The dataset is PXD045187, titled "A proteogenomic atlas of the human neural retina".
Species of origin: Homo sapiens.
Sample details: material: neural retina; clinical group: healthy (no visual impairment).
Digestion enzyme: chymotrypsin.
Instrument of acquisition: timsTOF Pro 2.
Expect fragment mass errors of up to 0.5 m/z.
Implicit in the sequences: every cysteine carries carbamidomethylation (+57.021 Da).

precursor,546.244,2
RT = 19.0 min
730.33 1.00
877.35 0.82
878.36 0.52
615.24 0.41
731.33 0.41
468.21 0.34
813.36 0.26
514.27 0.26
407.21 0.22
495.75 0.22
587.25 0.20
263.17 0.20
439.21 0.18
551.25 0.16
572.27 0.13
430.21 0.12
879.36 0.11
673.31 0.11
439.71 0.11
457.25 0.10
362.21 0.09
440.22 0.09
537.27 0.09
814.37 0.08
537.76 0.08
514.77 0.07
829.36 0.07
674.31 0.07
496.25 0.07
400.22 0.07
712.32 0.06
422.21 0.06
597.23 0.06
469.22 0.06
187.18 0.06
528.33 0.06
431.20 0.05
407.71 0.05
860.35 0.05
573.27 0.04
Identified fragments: 263.17 y2 | 400.22 y3 | 457.25 y4 | 572.27 y5 | 673.31 y6 | 730.33 y7 | 877.35 y8 | 495.75 y9^2 | 362.21 b3 | 829.36 b8 | 712.32 y7-H2O | 430.21 y8-H2O^2 | 187.18 a2 | 439.21 y4-H2O or y8^2 | 537.27 p-H2O^2 | 573.27 y5 13C | 731.33 y7 13C | 878.36 y8 13C
Candidate: TLM[Oxidation]GTDGHPF, secure, 99%
Intensity explained: 60%; Bond coverage: 8 of 9; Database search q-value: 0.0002; From protein: Glutamine synthetase (GLUL, P15104); Organism: Homo sapiens; Order not shown by the fragments: P9-F10